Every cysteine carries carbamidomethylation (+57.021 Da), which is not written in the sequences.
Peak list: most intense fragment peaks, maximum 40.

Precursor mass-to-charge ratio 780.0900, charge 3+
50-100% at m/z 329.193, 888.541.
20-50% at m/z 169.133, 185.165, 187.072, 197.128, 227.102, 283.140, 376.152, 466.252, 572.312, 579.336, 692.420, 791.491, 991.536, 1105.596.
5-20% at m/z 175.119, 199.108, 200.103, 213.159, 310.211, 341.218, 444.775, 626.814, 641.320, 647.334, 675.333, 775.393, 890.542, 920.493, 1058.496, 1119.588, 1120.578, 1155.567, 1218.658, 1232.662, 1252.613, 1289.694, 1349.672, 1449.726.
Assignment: VLQATAHAQAQLGCPVIIHPGR picked at isotope +1
Assignment confidence: 90%
Alternatives: none
Monoisotopic mass: 2336.2536 Da | Matched intensity: 65% | From protein: N-acetyltaurine hydrolase (PTER, Q96BW5) | Residues: 183-204 | Species: Homo sapiens | Residues the ladder does not order: V1-L2, A4-Q9, P20-G21
Explained peaks:
int. PV-CO	169.13
y(1)	175.12
a(2)	185.17
int. PV	197.13
int. QA	200.10
b(2)	213.16
int. PVI	310.21
y(3)	329.19
b(3)	341.22
y(8)++	444.78
y(4)	466.25
y(5)	579.34
y(6)	692.42
y(7)	791.49
y(8)	888.54
b(9)	920.49
b(10)	991.54
y(10)	1105.60
b(11)	1119.59
b(13)	1289.69
b(14)	1449.73

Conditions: Sample origin: Homo sapiens. Conditions of this sample: material: cultured cells; fraction: HILIC fraction 14. The digesting enzyme was trypsin. Fragmentation = HCD.